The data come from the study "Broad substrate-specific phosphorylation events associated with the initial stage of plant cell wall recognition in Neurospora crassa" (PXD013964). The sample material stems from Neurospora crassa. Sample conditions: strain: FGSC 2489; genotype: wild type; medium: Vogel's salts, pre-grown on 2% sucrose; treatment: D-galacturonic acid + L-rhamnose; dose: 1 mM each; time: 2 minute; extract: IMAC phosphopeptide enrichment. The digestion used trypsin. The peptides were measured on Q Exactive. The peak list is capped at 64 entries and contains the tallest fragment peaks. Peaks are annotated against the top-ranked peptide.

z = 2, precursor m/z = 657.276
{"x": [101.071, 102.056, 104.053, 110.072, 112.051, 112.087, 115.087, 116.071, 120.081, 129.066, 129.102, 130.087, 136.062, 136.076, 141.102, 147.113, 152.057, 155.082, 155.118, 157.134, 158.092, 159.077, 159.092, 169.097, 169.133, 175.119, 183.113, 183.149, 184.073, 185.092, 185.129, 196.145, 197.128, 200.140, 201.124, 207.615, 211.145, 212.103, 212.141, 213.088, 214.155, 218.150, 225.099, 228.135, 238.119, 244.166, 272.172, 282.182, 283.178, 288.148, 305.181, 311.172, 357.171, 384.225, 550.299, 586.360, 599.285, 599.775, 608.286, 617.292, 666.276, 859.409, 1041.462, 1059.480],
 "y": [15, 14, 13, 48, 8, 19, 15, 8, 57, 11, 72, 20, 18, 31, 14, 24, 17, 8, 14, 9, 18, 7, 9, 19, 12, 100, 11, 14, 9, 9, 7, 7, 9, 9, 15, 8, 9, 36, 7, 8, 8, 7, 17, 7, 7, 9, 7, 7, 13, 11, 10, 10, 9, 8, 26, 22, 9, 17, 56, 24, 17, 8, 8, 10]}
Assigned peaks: immonium M at 104.053 | immonium H at 110.072 | immonium R-NH3 at 112.087 | immonium F at 120.081 | y1-NH3+ at 158.092 | y1+ at 175.119 | b2+ at 288.148 | b3-H3PO4+ at 357.171 | y4+ at 550.299 | precursor-H3PO4++ at 608.286 | b6-H3PO4+ at 666.276 | y7+ at 859.409 | b9-H3PO4+ at 1041.462 | y9-H3PO4+ at 1059.480
Top candidate: RMS(+79.97)HGDLFDR (99%)
PTMs: phosphorylation on S3
Elemental formula: C51H81N18O19PS
Matched intensity: 37%
Precursor neutral mass: 1312.537 Da
Residues the ladder does not order: R1-M2, H4-D6, L7-D9